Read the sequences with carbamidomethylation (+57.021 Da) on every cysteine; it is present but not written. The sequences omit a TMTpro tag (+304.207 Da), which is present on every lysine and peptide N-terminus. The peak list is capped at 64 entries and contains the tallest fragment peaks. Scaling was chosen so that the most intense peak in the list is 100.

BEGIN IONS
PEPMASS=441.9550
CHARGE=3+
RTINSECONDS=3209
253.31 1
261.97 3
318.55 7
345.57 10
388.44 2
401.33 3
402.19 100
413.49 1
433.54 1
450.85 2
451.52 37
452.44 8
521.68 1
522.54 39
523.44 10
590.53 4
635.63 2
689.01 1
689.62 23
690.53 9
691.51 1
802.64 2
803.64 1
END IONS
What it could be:
1. AVDVLAK (prob. 40%)
2. EAIAIAK (prob. 15%)
3. GDIVIAK (prob. 10%)
Different peptides fit this precursor.
What each peak is (best match): 261.97 y_2²⁺, 318.55 y_3²⁺, 345.57 b_4²⁺, 402.19 b_5²⁺, 451.52 y_1, 452.44 y_1 isotope, 522.54 y_2, 523.44 y_2 isotope, 590.53 b_3, 635.63 y_3, 689.62 b_4, 690.53 b_4 isotope, 802.64 b_5, 803.64 b_5 isotope

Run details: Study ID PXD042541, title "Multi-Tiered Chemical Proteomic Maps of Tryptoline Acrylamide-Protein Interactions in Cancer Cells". The sample was taken from Homo sapiens. The sample: strain: Ramos; material: cells. Proteolysis: trypsin. Method used for fragmentation: CID. Expect fragment mass errors of up to 0.5 m/z.